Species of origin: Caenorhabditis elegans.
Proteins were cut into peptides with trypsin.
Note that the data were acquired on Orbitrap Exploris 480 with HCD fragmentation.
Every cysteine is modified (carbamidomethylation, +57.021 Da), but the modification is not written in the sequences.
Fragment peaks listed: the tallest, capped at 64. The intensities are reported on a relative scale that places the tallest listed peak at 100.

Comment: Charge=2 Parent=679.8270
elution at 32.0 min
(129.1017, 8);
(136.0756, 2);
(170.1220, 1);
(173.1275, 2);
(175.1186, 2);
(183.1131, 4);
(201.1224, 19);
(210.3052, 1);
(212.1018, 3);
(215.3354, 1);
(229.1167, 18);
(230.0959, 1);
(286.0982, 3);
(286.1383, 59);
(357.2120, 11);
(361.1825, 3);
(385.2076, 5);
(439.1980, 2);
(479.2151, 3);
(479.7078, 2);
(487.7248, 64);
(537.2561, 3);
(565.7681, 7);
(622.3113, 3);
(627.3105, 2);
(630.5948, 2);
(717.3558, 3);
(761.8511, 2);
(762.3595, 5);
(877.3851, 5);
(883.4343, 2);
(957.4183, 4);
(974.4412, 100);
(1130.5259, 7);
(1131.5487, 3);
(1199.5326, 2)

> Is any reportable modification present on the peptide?
No, there is none to report.

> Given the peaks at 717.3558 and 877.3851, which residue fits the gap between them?
Here the gap is 160.0293, a match for cysteine (C) with carbamidomethylation with its residue mass of 160.0306.

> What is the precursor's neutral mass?
Taking the proton mass 1.00728 off the m/z and then multiplying by 2 gives 1357.639 Da.

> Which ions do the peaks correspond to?
175.1186,y1
201.1224,a2
229.1167,b2
286.1383,b3
357.2120,a4
361.1825,y3
385.2076,b4
439.1980,y7^2
479.2151,y8-17^2
487.7248,y8^2
537.2561,y9^2
565.7681,y10^2
622.3113,y11^2
717.3558,y6
877.3851,y7
957.4183,y8-17
974.4412,y8
1130.5259,y10

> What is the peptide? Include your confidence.
1) DIGVPCNNKGER, probability 99%

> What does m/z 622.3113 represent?
The peak at m/z 622.3113 belongs to y11^2, i.e. the last 11 residues (IGVPCNNKGER), charge 2+.

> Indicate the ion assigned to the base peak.
The annotation at m/z 974.4412 is y8, which stands for the last 8 residues (PCNNKGER), charge 1+.